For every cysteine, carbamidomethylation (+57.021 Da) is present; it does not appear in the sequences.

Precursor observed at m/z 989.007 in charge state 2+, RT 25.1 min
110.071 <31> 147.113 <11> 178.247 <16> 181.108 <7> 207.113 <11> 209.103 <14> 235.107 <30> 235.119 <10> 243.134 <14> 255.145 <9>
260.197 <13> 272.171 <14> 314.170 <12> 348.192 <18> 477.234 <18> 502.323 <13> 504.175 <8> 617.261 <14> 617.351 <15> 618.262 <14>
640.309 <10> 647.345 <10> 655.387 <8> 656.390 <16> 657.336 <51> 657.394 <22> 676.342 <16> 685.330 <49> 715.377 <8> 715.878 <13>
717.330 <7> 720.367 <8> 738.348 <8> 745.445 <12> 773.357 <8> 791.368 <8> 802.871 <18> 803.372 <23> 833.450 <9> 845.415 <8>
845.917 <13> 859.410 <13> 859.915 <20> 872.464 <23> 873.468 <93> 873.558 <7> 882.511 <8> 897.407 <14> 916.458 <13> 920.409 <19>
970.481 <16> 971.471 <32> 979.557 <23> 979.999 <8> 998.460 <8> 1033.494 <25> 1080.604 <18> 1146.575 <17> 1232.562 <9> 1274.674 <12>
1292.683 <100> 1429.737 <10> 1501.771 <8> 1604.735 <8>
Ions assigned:
147.113 y1
260.197 y2
502.323 y4
617.351 y5
745.445 y6
882.511 y7
979.557 y8
1080.604 y9
1292.683 y11
1429.737 y12
715.377 y12²⁺
235.107 b2
348.192 b3
477.234 b4
685.330 b6
897.407 b8
998.460 b9
1232.562 b11
738.348 b13²⁺
1604.735 b14
802.871 b14²⁺
859.410 b15²⁺
1274.674 y11-H2O
207.113 a2
657.336 a6
979.999 p-H2O²⁺
181.108 AH-CO internal
209.103 AH internal
235.119 HP internal
243.134 LE internal
314.170 LEA internal
676.342 PDTPHK internal
720.367 PHKDEI internal
110.071 imm(H)
715.878 y12²⁺+i
803.372 b14²⁺+i
859.915 b15²⁺+i
Rank 1: AYLEAHPDTPHKDEILK, 99%
PTMs: none; Chemical formula: C89H137N23O28; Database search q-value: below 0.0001; Source protein: Zinc ribbon domain-containing protein (CTM58_03635, A0A2M8TTM9); Taxon: Prevotella intermedia; Precursor neutral mass: 1975.999 Da; Residues the ladder does not order: A1-Y2, P7-D8

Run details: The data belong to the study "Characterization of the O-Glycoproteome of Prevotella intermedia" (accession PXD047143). Biological source: Prevotella intermedia ATCC 25611 = DSM 20706. The sample: strain: ATCC 25611. Proteins were subjected to digestion with trypsin. Spectra were acquired on Orbitrap Fusion Lumos.